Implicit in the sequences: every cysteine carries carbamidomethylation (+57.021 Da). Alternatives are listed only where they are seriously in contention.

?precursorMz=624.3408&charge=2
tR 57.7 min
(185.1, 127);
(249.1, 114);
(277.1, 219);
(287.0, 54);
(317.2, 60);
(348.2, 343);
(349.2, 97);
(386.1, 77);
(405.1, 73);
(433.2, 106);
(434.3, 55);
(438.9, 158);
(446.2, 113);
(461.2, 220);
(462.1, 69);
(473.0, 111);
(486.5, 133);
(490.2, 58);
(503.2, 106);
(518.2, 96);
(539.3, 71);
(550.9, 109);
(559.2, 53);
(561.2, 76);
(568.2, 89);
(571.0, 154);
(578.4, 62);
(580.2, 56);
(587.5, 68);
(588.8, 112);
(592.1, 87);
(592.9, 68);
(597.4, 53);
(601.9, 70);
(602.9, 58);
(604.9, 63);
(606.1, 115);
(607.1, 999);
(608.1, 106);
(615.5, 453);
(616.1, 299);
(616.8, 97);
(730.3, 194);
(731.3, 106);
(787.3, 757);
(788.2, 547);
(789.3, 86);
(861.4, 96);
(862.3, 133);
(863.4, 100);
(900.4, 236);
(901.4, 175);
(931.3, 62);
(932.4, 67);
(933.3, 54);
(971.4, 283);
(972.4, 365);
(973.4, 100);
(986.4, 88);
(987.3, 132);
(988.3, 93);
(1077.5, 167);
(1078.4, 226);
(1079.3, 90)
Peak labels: y3 317.2; y4 446.2; y5 559.2; y7 730.3; y8 787.3; y9 900.4; y10 971.4; y10++ 486.5; b2 277.1; b3 348.2; b4 461.2; b5 518.2; b9 931.3; a2 249.1; a4 433.2; a5 490.2; precursor-H2O++ 615.5; b4 iso1 462.1; y7 iso1 731.3; y9 iso1 901.4
What it could be:
1. IYAIGGNLEAAR | 99%
Mods: none; Elemental formula: C55H90N16O17; Calculated mass: 1246.6670 Da; Intensity explained: 39%; Backbone bonds with an ion: 7 of 11; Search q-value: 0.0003; Protein match: Xylose transport system permease protein XylH (xylH, P0AGI6); Protein positions: 268-279; Observed mass: 1246.667 Da

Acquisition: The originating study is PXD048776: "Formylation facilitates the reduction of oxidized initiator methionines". The sample was obtained from Escherichia coli. The sample: method: C18 nanoLC, Orbitrap Fusion Lumos, positive mode, DDA CID. Protein cleavage by trypsin. Method used for fragmentation: CID. Fragment m/z values are accurate only to about 0.5.